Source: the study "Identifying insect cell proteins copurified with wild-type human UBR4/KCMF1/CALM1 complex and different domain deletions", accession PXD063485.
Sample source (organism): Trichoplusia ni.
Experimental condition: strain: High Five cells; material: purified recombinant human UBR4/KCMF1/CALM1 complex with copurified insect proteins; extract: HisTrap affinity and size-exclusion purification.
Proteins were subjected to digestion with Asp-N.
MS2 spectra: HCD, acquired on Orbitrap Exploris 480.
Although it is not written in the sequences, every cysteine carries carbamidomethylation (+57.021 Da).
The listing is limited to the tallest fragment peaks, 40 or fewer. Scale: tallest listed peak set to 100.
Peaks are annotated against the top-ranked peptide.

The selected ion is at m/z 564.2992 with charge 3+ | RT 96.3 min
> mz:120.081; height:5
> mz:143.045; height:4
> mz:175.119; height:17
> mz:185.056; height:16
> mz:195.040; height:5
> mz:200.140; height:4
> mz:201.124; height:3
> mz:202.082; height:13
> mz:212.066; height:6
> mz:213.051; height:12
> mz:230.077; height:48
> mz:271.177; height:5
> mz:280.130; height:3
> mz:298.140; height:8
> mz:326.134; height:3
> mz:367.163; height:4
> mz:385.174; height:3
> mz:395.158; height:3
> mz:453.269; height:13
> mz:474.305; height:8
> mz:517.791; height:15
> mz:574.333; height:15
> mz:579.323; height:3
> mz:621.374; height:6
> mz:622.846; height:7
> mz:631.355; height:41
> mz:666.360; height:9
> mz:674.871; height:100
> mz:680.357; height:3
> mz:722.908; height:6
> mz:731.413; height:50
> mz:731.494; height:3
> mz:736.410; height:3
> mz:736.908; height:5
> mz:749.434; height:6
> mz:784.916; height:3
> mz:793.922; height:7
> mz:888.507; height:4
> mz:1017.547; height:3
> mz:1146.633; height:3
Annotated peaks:
- 120.081: F immonium
- 175.119: y1
- 201.124: LS internal
- 202.082: a2
- 212.066: b2-18
- 213.051: b2-17
- 230.077: b2
- 271.177: y2-17
- 326.134: b3-17
- 453.269: y7^2
- 474.305: y4
- 517.791: y8^2
- 574.333: y9^2
- 621.374: y5
- 622.846: y10-17^2
- 631.355: y10^2
- 666.360: y11-17^2
- 674.871: y11^2
- 731.413: y12^2
- 749.434: y6
- 888.507: y7-17
- 1017.547: y8-17
Shortlist:
- DNLSNLERQFSVLR: 0.99
Modified residues: none
Molecular formula: C72H119N23O24
Calculated mass: 1689.8798 Da
Precursor error: -2.4 ppm
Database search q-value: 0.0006
Protein match: Breast cancer metastasis-suppressor 1-like protein (LOC113503653, A0A7E5WMY6)
Location: 65-78